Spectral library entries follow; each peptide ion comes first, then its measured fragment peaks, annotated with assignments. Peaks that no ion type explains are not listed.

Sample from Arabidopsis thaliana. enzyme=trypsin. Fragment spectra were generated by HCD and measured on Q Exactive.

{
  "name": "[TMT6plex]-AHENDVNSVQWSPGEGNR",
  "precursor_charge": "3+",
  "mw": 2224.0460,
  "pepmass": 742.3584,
  "mz": [110.072, 159.093, 175.119, 284.160, 315.156, 341.185, 346.185, 389.690, 398.694, 438.270, 448.231, 496.250, 505.250, 539.762, 548.766, 567.310, 612.282, 629.301, 716.335, 796.380, 895.461, 896.451, 902.416, 903.406, 1030.469],
  "I": [6, 9, 13, 7, 6, 16, 15, 10, 100, 16, 18, 9, 12, 33, 12, 7, 11, 47, 29, 32, 11, 10, 39, 15, 19],
  "annotation": ["immonium H", "immonium W", "y1", "b3++", "y6++", "b4++", "y3", "b5-H2O++", "b5++", "b2", "b6++", "b7-H2O++", "b7++", "b8-H2O++", "b8++", "b3", "y6-NH3", "y6", "y7", "b5", "b6", "b6 M+1", "y8", "y8 M+1", "y9"]
}
Est. probability: 0.90

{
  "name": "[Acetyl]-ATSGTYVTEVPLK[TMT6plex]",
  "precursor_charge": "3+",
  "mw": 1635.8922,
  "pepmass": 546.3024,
  "mz": [114.055, 136.075, 171.076, 183.114, 183.148, 187.106, 189.086, 197.091, 201.122, 203.100, 211.143, 213.085, 215.101, 228.097, 230.169, 231.096, 235.142, 237.120, 246.107, 263.138, 265.115, 284.122, 293.709, 302.130, 312.152, 330.165, 341.145, 359.152, 359.244, 376.274, 442.191, 460.201, 489.357, 586.410, 605.253, 685.478],
  "I": [7, 32, 4, 6, 21, 4, 2, 19, 5, 3, 5, 4, 12, 6, 51, 11, 4, 4, 4, 5, 4, 9, 26, 3, 3, 5, 8, 3, 3, 88, 17, 5, 49, 100, 10, 6],
  "annotation": ["b1", "immonium Y", "int(TS-H2O)", "int(VT-H2O)", "int(PL-CO)", "a2", "int(TS)", "b2-H2O", "int(VT)", "int(TE-CO)", "int(PL)", "int(TE-H2O)", "b2", "int(TSG-H2O)", "cleaved tag", "int(TE)", "int(YV-CO)", "int(TY-CO)", "int(TSG)", "int(YV)", "int(TY)", "b3-H2O", "y3++", "b3", "int(VTE-H2O)", "int(VTE)", "b4-H2O", "b4", "y1-NH3", "y1", "b5-H2O", "b5", "y2", "y3", "b6-H2O", "y4"]
}
Est. probability: 0.99